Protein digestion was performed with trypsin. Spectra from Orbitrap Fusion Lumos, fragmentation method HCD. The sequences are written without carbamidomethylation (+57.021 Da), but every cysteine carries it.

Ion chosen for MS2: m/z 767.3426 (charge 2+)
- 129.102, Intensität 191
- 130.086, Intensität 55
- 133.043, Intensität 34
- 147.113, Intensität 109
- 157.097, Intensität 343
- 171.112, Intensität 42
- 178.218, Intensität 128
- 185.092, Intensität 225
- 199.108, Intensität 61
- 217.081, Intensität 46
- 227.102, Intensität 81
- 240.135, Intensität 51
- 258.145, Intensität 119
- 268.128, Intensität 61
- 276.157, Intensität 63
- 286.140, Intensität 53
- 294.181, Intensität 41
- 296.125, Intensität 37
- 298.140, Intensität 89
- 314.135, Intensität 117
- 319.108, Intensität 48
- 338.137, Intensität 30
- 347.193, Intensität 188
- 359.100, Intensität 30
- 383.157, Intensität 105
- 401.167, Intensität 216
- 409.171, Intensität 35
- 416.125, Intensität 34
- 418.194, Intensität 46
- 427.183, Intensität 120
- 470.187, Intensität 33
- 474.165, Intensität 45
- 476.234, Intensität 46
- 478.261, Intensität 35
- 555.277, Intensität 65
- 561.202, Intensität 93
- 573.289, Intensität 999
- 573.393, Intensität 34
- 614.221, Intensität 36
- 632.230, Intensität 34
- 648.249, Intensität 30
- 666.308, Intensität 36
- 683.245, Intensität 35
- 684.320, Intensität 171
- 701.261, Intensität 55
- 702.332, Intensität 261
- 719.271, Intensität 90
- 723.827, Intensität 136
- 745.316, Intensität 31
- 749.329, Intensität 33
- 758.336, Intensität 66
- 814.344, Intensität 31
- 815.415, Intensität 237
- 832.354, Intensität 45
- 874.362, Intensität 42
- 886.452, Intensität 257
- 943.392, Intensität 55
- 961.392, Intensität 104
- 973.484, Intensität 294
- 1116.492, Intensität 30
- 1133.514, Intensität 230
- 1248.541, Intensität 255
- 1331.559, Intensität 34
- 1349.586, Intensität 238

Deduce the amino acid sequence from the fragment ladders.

From precursor m/z 767.3426 and charge 2+, the neutral mass comes to 1532.671 Da.

Reading from the C-terminal end, the y series starts at water plus a proton (19.018):
y1 147.113: +128.095 = K
y2 276.157: +129.044 = E
y3 347.193: +71.036 = A
y4 476.234: +129.041 = E
y5 573.289: +97.055 = P
y6 702.332: +129.043 = E
y7 815.415: +113.083 = L/I
y8 886.452: +71.037 = A
y9 973.484: +87.032 = S
y10 1133.514: +160.030 = C(+57.02)
y11 1248.541: +115.027 = D
y12 1349.586: +101.045 = T
Taking the last y ion from MH+ leaves 184.09 = a gap consistent with P + S

For the b series, read from the N-terminus and start from a proton (1.007):
b2 185.092: +184.085 = a gap consistent with P + S
b3 286.140: +101.048 = T
b4 401.167: +115.027 = D
b5 561.202: +160.035 = C(+57.02)
b7 719.271: +158.069 = a gap consistent with A + S, or G + T
b8 832.354: +113.083 = L/I
b9 961.392: +129.038 = E

The steps fix <184.085>TDCSALEPEAEK, where a mass stands for residues that they leave open. L stands for leucine or isoleucine, which have the same mass.

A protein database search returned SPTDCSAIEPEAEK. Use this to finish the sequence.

SP accounts for the 184.085 gap (calc. 184.085).
The peptide's calculated mass is 1532.666 Da.

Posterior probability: 0.99
Peak labels: y1-H2O+ = 129.10, y1-NH3+ = 130.09, imm C(cam) = 133.04, y1+ = 147.11, a2+ = 157.10, internal-PT-CO = 171.11, b2+ = 185.09, internal-PT = 199.11, internal-TD = 217.08, internal-EP = 227.10, a3+ = 258.15, b3-H2O+ = 268.13, y2+ = 276.16, b3+ = 286.14, internal-PTD-H2O = 296.13, internal-PEA = 298.14, internal-PTD = 314.14, internal-CSA = 319.11, y3+ = 347.19, b4-H2O+ = 383.16, b4+ = 401.17, internal-EPEA = 427.18, internal-PTDC = 474.17, y4+ = 476.23, y5-H2O+ = 555.28, b5+ = 561.20, y5+ = 573.29, y6-H2O+ = 684.32, b7-H2O+ = 701.26, y6+ = 702.33, b7+ = 719.27, y13++ = 723.83, p-H2O++ = 758.34, b8-H2O+ = 814.34, y7+ = 815.42, b8+ = 832.35, y8+ = 886.45, b9-H2O+ = 943.39, b9+ = 961.39, y9+ = 973.48, y10-NH3+ = 1116.49, y10+ = 1133.51, y11+ = 1248.54, y12+ = 1349.59